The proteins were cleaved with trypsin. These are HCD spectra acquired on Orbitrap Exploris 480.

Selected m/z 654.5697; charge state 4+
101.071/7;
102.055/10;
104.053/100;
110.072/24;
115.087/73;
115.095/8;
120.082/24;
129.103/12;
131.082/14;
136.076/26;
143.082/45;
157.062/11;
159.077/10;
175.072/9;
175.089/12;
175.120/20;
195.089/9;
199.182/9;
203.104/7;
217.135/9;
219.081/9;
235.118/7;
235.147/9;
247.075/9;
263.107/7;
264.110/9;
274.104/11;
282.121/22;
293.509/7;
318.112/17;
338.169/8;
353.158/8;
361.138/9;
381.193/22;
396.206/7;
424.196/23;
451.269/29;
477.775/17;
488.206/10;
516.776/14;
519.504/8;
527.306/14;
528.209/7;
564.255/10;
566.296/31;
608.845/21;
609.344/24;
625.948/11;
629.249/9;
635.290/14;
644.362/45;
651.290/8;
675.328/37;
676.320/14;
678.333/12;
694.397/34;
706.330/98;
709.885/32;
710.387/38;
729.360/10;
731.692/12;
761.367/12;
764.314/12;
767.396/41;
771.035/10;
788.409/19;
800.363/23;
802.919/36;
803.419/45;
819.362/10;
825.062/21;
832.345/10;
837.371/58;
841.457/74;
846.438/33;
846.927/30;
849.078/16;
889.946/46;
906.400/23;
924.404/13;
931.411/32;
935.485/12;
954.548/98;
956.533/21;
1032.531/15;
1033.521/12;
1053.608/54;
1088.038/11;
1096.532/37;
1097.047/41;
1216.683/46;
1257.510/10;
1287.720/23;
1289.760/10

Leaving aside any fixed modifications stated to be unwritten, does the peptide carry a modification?
Modifications to report: none.

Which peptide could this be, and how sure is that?
1. AASGHPGGAMSSADMAYVLFKDYLR 0.99

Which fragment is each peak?
104.053 -> imm. M, 110.072 -> imm. H, 115.087 -> a2, 120.082 -> imm. F, 131.082 -> internal-AS-28, 136.076 -> imm. Y, 143.082 -> b2, 157.062 -> internal-SS-18, 159.077 -> internal-AS, 175.072 -> internal-SS, 175.120 -> y1, 195.089 -> internal-GH, 219.081 -> internal-MS, 235.118 -> internal-HP, 247.075 -> internal-DM, 264.110 -> internal-SGH-18, 274.104 -> internal-SAD, 282.121 -> internal-SGH, 318.112 -> internal-ADM, 353.158 -> internal-ASGH, 361.138 -> internal-SSAD, 424.196 -> b5, 451.269 -> y3, 477.775 -> y7^2+, 527.306 -> y8^2+, 566.296 -> y4, 608.845 -> y9^2+, 609.344 -> y9^2+ isotope, 635.290 -> b8, 644.362 -> y10^2+, 678.333 -> a9, 694.397 -> y5, 706.330 -> b9, 709.885 -> y11^2+, 710.387 -> y11^2+ isotope, 767.396 -> y12^2+, 802.919 -> y13^2+, 803.419 -> y13^2+ isotope, 819.362 -> b10-18, 825.062 -> y23^3+, 837.371 -> b10, 841.457 -> y6, 846.438 -> y14^2+, 889.946 -> y15^2+, 906.400 -> b11-18, 924.404 -> b11, 954.548 -> y7, 1053.608 -> y8, 1088.038 -> y20-17^2+, 1096.532 -> y20^2+, 1216.683 -> y9, 1287.720 -> y10
Looks chimeric with: DSFAHELMPFLSEHFR, 3+, precursor 654.98. Ions: 675.328 -> y5, 788.409 -> y6, 800.363 -> b7, 1032.531 -> y8